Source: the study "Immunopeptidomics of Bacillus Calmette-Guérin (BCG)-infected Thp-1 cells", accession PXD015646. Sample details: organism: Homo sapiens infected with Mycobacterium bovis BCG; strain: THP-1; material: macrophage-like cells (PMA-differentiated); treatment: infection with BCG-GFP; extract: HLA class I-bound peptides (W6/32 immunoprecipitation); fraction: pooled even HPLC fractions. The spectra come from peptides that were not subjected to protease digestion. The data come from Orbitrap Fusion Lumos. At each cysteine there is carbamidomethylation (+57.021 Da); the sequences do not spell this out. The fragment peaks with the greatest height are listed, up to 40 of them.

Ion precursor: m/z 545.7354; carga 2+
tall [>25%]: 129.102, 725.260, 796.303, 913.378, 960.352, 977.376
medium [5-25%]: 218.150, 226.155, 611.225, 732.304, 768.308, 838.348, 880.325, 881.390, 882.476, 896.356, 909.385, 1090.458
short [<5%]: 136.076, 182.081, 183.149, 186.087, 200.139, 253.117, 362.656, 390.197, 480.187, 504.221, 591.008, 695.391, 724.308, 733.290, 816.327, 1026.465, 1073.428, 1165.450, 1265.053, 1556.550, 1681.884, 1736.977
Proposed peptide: IPM[Oxidation]NDHNAY, 99%
PTMs: oxidation on M3
Molecular formula: C46H67N13O16S
Intensity explained: 56%
Source protein: Beta-1,4-galactosyltransferase 1 (B4GALT1, P15291)
Position in protein: 252-260
Matched peaks: 977.376 y8, 960.352 y8-NH3, 913.378 y8-CH4SO, 838.348 b7, 909.385 b8, 1090.458 precursor, 880.325 y7, 611.225 int PM[Oxidation]NDH, 881.390 a8, 182.081 y1, 136.076 immonium Y, 733.290 y6, 724.308 b6, 504.221 y4, 480.187 y8-H2O^2, 816.327 y7-CH4SO, 183.149 a2, 253.117 y2, 186.087 int NA, 362.656 b6^2